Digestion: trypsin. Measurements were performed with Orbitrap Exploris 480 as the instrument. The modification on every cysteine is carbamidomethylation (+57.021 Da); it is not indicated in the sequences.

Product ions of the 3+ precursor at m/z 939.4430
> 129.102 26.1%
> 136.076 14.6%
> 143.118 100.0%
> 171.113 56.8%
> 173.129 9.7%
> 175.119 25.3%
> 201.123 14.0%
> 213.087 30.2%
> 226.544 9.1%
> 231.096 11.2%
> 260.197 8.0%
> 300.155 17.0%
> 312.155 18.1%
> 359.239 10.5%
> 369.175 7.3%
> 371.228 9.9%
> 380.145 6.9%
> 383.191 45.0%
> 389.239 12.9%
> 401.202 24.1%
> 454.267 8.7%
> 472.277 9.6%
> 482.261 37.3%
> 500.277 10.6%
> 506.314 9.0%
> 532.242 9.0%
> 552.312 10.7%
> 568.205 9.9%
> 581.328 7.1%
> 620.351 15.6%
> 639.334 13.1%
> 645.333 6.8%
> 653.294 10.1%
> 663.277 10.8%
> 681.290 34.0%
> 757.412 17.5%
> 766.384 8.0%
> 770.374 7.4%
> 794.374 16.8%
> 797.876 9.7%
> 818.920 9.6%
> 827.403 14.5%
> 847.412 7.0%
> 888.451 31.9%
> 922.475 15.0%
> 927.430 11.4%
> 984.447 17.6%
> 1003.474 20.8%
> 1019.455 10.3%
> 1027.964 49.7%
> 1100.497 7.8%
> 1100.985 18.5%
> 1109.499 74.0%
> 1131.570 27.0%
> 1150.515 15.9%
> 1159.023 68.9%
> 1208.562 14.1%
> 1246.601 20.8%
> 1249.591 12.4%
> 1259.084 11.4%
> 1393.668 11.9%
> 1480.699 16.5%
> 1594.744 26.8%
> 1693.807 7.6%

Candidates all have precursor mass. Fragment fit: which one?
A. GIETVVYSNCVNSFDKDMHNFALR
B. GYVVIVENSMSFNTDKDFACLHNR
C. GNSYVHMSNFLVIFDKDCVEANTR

A
Series b and y, matched ions: 26 for A, 2 for B and 1 for C.

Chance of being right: 0.99
Peak assignments: 175.119 -> y1; 359.239 -> y3; 506.314 -> y4; 620.351 -> y5; 757.412 -> y6; 888.451 -> y7; 1003.474 -> y8; 1131.570 -> y9; 1246.601 -> y10; 1393.668 -> y11; 1480.699 -> y12; 1594.744 -> y13; 797.876 -> y13^2; 1693.807 -> y14; 847.412 -> y14^2; 927.430 -> y15^2; 984.447 -> y16^2; 1027.964 -> y17^2; 1109.499 -> y18^2; 1159.023 -> y19^2; 1208.562 -> y20^2; 1259.084 -> y21^2; 171.113 -> b2; 300.155 -> b3; 401.202 -> b4; 500.277 -> b5; 1019.455 -> y17-NH3^2; 1100.497 -> y18-H2O^2; 1100.985 -> y18-NH3^2; 1150.515 -> y19-NH3^2; 383.191 -> b4-H2O; 482.261 -> b5-H2O; 581.328 -> b6-H2O; 143.118 -> a2; 472.277 -> a5; 173.129 -> internal TV-CO; 201.123 -> internal TV; 213.087 -> internal ET-H2O; 231.096 -> internal ET; 136.076 -> immonium Y